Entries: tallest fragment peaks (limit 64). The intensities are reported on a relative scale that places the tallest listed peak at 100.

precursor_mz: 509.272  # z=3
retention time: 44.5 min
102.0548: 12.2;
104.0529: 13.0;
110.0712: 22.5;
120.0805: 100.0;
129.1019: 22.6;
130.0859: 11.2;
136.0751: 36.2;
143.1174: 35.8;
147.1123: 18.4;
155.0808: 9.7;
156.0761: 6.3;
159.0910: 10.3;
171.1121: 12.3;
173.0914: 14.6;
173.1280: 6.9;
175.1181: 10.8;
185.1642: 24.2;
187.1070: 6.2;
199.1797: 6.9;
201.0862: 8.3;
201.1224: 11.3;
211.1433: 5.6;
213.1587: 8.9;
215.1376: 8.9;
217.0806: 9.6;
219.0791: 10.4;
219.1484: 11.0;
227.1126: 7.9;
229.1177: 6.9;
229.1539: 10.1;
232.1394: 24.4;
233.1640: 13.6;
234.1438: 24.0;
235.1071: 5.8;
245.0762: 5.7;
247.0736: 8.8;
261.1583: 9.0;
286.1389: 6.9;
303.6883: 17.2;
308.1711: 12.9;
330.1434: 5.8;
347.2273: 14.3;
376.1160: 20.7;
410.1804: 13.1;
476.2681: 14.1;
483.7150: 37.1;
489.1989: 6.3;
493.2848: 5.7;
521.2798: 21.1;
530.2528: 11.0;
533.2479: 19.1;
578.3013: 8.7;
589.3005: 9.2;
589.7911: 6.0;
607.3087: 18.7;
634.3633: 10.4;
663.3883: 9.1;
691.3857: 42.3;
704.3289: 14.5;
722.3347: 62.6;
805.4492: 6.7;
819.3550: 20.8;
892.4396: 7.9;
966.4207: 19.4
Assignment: LGHVGGIGIDMEISK
How sure: 99%
Other candidates: none close
Mods: none; Formula: C66H112N18O21S; Bonds covered: 11 of 14; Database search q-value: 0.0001; Protein: Dihydrolipoyl dehydrogenase (LOC116287806, A0A6P8H1U8); Position in protein: 247-261; Neutral mass: 1524.794 Da; Cleavage: one end was not made by the enzyme
Matched peaks:
102.0548: 12.2 Imm-E;
104.0529: 13.0 Imm-M;
110.0712: 22.5 Imm-H;
120.0805: 100.0 n/a;
129.1019: 22.6 y1-H2O;
130.0859: 11.2 y1-NH3;
136.0751: 36.2 n/a;
143.1174: 35.8 a2;
147.1123: 18.4 y1;
155.0808: 9.7 n/a;
156.0761: 6.3 n/a;
159.0910: 10.3 n/a;
171.1121: 12.3 b2;
173.0914: 14.6 n/a;
173.1280: 6.9 n/a;
175.1181: 10.8 n/a;
185.1642: 24.2 n/a;
187.1070: 6.2 n/a;
199.1797: 6.9 n/a;
201.0862: 8.3 n/a;
201.1224: 11.3 n/a;
211.1433: 5.6 n/a;
213.1587: 8.9 n/a;
215.1376: 8.9 n/a;
217.0806: 9.6 n/a;
219.0791: 10.4 n/a;
219.1484: 11.0 n/a;
227.1126: 7.9 n/a;
229.1177: 6.9 n/a;
229.1539: 10.1 n/a;
232.1394: 24.4 n/a;
233.1640: 13.6 n/a;
234.1438: 24.0 y2;
235.1071: 5.8 n/a;
245.0762: 5.7 n/a;
247.0736: 8.8 n/a;
261.1583: 9.0 n/a;
286.1389: 6.9 internal-GID;
303.6883: 17.2 n/a;
308.1711: 12.9 b3;
330.1434: 5.8 n/a;
347.2273: 14.3 y3;
376.1160: 20.7 internal-DME;
410.1804: 13.1 n/a;
476.2681: 14.1 y4;
483.7150: 37.1 n/a;
489.1989: 6.3 internal-IDME;
493.2848: 5.7 a6;
521.2798: 21.1 b6;
530.2528: 11.0 n/a;
533.2479: 19.1 n/a;
578.3013: 8.7 n/a;
589.3005: 9.2 y5-H2O;
589.7911: 6.0 n/a;
607.3087: 18.7 y5;
634.3633: 10.4 b7;
663.3883: 9.1 a8;
691.3857: 42.3 b8;
704.3289: 14.5 y6-H2O;
722.3347: 62.6 y6;
805.4492: 6.7 n/a;
819.3550: 20.8 n/a;
892.4396: 7.9 y8;
966.4207: 19.4 n/a

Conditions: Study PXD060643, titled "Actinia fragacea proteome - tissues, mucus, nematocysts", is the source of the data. The specimen is from Actinia fragacea. Recorded for this sample: extract: SDT buffer protein extract, trypsin digest. Protease used: trypsin. The peptide ions were fragmented by HCD; the mass spectrometer was Q Exactive HF.